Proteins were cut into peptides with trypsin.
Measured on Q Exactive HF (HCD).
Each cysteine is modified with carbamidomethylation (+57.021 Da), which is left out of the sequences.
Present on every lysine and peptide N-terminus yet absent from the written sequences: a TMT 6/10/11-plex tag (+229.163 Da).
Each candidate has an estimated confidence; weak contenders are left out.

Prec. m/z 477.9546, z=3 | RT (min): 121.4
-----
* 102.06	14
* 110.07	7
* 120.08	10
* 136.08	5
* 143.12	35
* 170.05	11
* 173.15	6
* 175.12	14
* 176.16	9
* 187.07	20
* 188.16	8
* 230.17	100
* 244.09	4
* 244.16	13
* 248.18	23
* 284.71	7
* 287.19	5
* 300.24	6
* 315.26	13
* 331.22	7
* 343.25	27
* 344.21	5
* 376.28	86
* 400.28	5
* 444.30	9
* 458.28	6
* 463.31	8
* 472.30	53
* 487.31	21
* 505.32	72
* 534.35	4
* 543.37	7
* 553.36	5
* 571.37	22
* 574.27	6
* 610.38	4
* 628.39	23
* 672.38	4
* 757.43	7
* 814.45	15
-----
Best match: LEVGEGIEK, 0.99
Modified residues: only the fixed ones; Monoisotopic mass: 1430.8386 Da; Error: +2.3 ppm; Intensity explained: 73%; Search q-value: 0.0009; Order taken from the database: none
What each peak is: 102.06 (imm. E); 187.07 (int GE); 230.17 (tag ion); 244.09 (int GEG); 244.16 (y2-H2O++); 315.26 (a1+); 343.25 (b1+); 376.28 (y1+); 444.30 (a2+); 472.30 (b2+); 487.31 (y2-H2O+); 505.32 (y2+); 543.37 (a3+); 553.36 (b3-H2O+); 571.37 (b3+); 610.38 (b4-H2O+); 628.39 (b4+); 757.43 (b5+); 814.45 (b6+)